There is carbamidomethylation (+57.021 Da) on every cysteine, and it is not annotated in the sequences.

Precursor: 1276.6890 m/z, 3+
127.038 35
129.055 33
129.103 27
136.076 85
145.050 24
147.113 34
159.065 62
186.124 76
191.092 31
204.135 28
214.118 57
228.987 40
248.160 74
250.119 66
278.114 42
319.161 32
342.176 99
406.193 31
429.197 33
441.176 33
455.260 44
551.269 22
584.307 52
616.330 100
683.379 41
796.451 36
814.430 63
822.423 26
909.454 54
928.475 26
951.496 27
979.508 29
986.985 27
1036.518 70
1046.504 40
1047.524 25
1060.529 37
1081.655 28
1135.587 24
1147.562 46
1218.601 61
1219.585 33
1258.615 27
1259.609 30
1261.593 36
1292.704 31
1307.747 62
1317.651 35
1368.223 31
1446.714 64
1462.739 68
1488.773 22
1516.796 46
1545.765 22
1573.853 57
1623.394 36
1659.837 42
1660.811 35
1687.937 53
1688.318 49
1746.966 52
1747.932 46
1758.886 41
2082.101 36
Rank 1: NVQIEVLGQIGRPINDPLIVNVEVATHSGTITSDTK - 99%
Elemental formula: C166H279N47O56
Theoretical neutral mass: 3827.0429 Da
Precursor mass error: +0.6 ppm
Matched intensity: 45%
Cleavages seen: 21 of 35
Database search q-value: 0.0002
Measured neutral mass: 3827.045 Da
Identified fragments:
147.113 y1
248.160 y2
551.269 y5
822.423 y8
909.454 y9
1046.504 y10
1147.562 y11
1218.601 y12
1317.651 y13
1446.714 y14
1545.765 y15
1659.837 y16
1758.886 y17
2082.101 y20
1516.796 y29^2+
214.118 b2
342.176 b3
455.260 b4
584.307 b5
683.379 b6
796.451 b7
1307.747 b12
1746.966 b16
129.103 y1-H2O
1573.853 b30-H2O^2+
186.124 a2

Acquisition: Sample conditions: organism: Metallosphaera javensis and Candidatus Micrarchaeota ARM-1; material: whole cells; treatment: co-culture with symbiont ARM-1. Protease used: trypsin. Acquisition: HCD on Orbitrap Exploris 480.